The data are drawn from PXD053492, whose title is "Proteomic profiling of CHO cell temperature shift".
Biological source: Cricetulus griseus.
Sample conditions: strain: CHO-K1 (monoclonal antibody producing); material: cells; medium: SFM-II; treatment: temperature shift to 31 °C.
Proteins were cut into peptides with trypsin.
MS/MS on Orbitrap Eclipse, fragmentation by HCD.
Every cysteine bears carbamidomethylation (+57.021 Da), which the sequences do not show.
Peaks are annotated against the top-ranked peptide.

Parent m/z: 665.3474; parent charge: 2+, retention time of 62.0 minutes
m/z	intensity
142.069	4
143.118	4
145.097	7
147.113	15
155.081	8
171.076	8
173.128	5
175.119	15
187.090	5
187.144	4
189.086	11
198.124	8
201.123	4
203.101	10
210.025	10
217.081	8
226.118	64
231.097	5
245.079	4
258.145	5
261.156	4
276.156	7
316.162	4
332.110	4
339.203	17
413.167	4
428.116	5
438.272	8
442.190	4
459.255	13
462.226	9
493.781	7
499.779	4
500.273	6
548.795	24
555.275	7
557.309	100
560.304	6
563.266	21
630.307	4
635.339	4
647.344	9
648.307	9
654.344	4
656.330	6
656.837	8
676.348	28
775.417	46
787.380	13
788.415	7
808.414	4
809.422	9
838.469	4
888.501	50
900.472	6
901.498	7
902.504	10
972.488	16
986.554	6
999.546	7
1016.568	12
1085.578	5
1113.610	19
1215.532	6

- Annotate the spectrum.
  {"y1": 147.113, "a2": 189.086, "int. PQ-CO": 198.124, "b2": 217.081, "int. PQ": 226.118, "y2-H2O": 258.145, "y2": 276.156, "int. PQL": 339.203, "int. PQLV": 438.272, "b4": 442.190, "y9-H2O^2": 499.779, "y9-NH3^2": 500.273, "y10-NH3^2": 548.795, "b5": 555.275, "y10^2": 557.309, "y5": 563.266, "b6": 654.344, "p-NH3^2": 656.837, "y6": 676.348, "y7": 775.417, "y8": 888.501, "y9": 1016.568, "y10": 1113.610}

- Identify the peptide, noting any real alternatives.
  #1 TDPQLVITGEEK | 99%

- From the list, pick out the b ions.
  b2, b4, b5 and b6.